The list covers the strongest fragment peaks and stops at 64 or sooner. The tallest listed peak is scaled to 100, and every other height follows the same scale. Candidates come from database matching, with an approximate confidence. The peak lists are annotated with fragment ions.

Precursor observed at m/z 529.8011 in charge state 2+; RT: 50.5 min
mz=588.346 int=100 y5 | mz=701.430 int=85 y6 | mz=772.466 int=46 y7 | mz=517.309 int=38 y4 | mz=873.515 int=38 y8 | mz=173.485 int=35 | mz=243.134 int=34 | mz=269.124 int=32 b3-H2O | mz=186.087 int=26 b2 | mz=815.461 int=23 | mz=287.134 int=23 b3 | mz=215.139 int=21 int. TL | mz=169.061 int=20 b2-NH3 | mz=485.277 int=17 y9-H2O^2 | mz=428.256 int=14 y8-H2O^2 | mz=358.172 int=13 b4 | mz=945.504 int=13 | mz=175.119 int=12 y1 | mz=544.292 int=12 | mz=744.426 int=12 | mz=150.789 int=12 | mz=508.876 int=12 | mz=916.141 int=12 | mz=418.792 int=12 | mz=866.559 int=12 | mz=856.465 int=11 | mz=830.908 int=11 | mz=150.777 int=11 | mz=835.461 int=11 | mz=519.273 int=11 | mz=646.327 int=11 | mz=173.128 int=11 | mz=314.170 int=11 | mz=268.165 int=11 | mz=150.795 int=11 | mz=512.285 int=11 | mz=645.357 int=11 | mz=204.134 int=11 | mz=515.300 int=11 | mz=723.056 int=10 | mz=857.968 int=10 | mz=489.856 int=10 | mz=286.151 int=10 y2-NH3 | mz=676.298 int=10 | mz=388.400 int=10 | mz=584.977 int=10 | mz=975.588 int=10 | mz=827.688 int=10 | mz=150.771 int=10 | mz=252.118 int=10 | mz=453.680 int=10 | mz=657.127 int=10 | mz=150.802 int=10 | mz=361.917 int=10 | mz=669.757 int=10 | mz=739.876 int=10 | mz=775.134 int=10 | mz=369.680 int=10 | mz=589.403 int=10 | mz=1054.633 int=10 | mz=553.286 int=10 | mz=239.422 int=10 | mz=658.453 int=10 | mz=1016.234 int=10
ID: ANTALATLQR (very high, 99%)
PTMs: none
Molecular formula: C44H79N15O15
Calculated monoisotopic mass: 1057.5880 Da
Intensity explained: 46%
Cleavages seen: 6 of 9
Protein match: Uncharacterized protein (CHLRE_06g283800v5, A0A2K3DPU1)
Location: 863-872
Species: Chlamydomonas reinhardtii
Neutral mass: 1057.588 Da
Order not fixed by the main ion series: A1-N2, T7-Q9

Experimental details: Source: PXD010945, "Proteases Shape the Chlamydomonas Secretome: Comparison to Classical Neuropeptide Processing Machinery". Species sampled: Chlamydomonas reinhardtii. Conditions of this sample: material: soluble secretome of mating gametes; extract: SDS-PAGE gel slice, tryptic digest. The proteins were cleaved with trypsin. Instrument | Orbitrap Fusion.